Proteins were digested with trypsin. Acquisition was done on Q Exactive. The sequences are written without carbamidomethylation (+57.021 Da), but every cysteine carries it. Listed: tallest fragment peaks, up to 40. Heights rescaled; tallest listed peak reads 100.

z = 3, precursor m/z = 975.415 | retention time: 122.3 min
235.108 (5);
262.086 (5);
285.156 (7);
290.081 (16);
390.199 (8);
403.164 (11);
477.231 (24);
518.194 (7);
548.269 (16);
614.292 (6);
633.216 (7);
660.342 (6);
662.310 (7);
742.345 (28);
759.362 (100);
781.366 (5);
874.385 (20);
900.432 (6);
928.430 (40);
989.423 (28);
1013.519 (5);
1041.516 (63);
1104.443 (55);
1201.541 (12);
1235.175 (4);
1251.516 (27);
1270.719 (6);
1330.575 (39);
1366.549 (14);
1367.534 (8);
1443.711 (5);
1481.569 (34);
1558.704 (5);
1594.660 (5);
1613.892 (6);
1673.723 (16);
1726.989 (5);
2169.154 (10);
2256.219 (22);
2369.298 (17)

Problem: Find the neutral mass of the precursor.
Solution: Subtract 1.00728 from the m/z and multiply the result by 3: 2923.223 Da.

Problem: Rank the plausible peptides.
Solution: FTDLHQWICELDDFDDDPNASNEK
Conf.: 99%

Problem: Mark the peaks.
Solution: y3 390.199, y5 548.269, y6 662.310, y7 759.362, y8 874.385, y9 989.423, y10 1104.443, y11 1251.516, y12 1366.549, y13 1481.569, y14 1594.660, b4 477.231, b5 614.292, b6 742.345, b7 928.430, b8 1041.516, b9 1201.541, b10 1330.575, b12 1558.704, b13 1673.723, a7 900.432, a8 1013.519, internal CE-CO 262.086, internal CE 290.081, internal ICE 403.164, internal CELD 518.194

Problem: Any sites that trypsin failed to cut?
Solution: No missed cleavages.

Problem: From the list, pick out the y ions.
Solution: y3, y5, y6, y7, y8, y9, y10, y11, y12, y13 and y14.